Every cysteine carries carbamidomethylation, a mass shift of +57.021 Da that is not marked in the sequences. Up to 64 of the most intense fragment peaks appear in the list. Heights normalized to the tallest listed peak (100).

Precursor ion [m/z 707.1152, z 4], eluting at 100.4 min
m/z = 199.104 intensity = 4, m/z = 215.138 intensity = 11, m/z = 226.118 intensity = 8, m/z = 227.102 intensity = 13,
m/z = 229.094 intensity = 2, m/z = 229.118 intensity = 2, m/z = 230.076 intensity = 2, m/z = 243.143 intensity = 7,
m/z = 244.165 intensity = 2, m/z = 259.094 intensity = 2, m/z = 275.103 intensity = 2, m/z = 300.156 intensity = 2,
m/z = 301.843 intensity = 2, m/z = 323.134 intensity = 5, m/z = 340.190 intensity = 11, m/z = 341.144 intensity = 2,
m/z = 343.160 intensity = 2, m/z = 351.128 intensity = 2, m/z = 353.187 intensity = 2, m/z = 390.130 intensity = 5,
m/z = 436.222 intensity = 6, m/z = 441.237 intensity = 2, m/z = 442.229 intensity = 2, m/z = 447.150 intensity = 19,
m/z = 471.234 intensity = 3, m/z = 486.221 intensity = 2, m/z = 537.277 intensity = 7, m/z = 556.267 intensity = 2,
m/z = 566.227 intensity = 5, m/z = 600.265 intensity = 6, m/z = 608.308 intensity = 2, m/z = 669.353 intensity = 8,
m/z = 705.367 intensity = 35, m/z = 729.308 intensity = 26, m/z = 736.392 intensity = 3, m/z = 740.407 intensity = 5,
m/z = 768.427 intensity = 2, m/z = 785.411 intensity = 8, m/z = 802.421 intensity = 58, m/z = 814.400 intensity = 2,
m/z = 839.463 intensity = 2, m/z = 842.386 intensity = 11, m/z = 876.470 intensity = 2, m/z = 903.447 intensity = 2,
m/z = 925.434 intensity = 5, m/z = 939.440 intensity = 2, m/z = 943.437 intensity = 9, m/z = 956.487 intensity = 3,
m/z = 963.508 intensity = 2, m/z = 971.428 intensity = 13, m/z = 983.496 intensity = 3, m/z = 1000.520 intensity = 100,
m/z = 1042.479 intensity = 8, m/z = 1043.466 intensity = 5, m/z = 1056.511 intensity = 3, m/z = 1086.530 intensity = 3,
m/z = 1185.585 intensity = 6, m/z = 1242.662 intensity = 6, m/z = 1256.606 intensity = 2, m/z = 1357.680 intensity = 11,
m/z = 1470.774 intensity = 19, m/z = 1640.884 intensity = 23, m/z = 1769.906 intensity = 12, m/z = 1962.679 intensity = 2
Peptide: LTPEIMEEIEAVLDNKPTPPATFNR (confidence 99%)
Formula: C125H201N31O41S
Share of listed intensity explained: 74%
Backbone bonds with an ion: 16 of 24
Taxon: Sordaria macrospora
Neutral mass: 2824.432 Da
Residues the ladder does not order: L1-T2, P3-E4, I5-E7, N15-K16, P17-T18, F23-R25
Annotation: 215.138 is b2; 227.102 is internal PE; 229.118 is internal LD; 230.076 is internal DN; 243.143 is internal NK; 259.094 is internal EE; 300.156 is internal EAV; 343.160 is internal LDN; 353.187 is y6^2+; 390.130 is internal MEE; 436.222 is y3; 441.237 is b4; 442.229 is internal VLDN; 537.277 is y4; 600.265 is internal PEIME; 608.308 is y5; 705.367 is y6; 729.308 is internal PEIMEE; 785.411 is y14^2+; 802.421 is y7; 814.400 is b7; 876.470 is y16-18^2+; 925.434 is b8-18; 943.437 is b8; 983.496 is y9-17; 1000.520 is y9; 1056.511 is b9; 1185.585 is b10; 1242.662 is y11; 1256.606 is b11; 1357.680 is y12; 1470.774 is y13; 1640.884 is y15; 1769.906 is y16

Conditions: Organism of origin: Sordaria macrospora. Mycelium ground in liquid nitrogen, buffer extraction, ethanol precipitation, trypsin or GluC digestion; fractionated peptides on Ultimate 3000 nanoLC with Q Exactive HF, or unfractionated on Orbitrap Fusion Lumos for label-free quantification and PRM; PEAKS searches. The sample: strain: R19027 (wild type); genotype: wild type; genome: PRJNA391581; material: mycelium; time: 7 days; medium: BMM liquid medium; method: trypsin digestion, pH 8. Proteolysis was carried out with trypsin.